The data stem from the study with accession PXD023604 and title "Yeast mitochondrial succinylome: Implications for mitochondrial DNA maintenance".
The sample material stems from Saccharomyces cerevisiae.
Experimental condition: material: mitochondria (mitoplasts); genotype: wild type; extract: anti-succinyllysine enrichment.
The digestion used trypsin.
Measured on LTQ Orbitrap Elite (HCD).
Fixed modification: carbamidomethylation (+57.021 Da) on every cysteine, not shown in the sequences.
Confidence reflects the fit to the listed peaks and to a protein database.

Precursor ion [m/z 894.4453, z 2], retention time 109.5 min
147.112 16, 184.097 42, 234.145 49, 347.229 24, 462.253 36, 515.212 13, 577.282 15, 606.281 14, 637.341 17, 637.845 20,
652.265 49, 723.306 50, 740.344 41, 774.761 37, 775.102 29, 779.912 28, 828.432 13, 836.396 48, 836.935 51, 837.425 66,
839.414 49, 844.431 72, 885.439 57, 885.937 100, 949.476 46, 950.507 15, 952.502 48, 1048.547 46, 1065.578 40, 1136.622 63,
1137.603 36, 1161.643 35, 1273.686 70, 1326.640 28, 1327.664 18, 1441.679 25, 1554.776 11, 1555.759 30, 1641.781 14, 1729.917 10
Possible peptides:
- DNGK(+100.02)HALIVYDDLSK (99%)
Modifications: succinylation on K4 | Formula: C78H122N20O28 | Intensity explained: 72% | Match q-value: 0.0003 | From protein: ATP synthase subunit alpha, mitochondrial (ATP1, P07251) | Protein positions: 296-310 | Neutral mass: 1786.876 Da | Residues the ladder does not order: G3-K4
Matched peaks:
147.112 16 "y1+", 184.097 42 "unassigned", 234.145 49 "y2+", 347.229 24 "y3+", 462.253 36 "y4+", 515.212 13 "b4+", 577.282 15 "y5+", 606.281 14 "unassigned", 637.341 17 "y11++", 637.845 20 "y11++ isotope",
652.265 49 "b5+", 723.306 50 "b6+", 740.344 41 "y6+", 774.761 37 "unassigned", 775.102 29 "unassigned", 779.912 28 "y13++", 828.432 13 "y14-NH3++", 836.396 48 "b7+", 836.935 51 "y14++", 837.425 66 "unassigned",
839.414 49 "y7+", 844.431 72 "unassigned", 885.439 57 "prec-H2O++", 885.937 100 "prec-NH3++", 949.476 46 "b8+", 950.507 15 "unassigned", 952.502 48 "y8+", 1048.547 46 "b9+", 1065.578 40 "y9+", 1136.622 63 "y10+",
1137.603 36 "unassigned", 1161.643 35 "unassigned", 1273.686 70 "y11+", 1326.640 28 "b11+", 1327.664 18 "unassigned", 1441.679 25 "b12+", 1554.776 11 "unassigned", 1555.759 30 "unassigned", 1641.781 14 "b14+", 1729.917 10 "unassigned"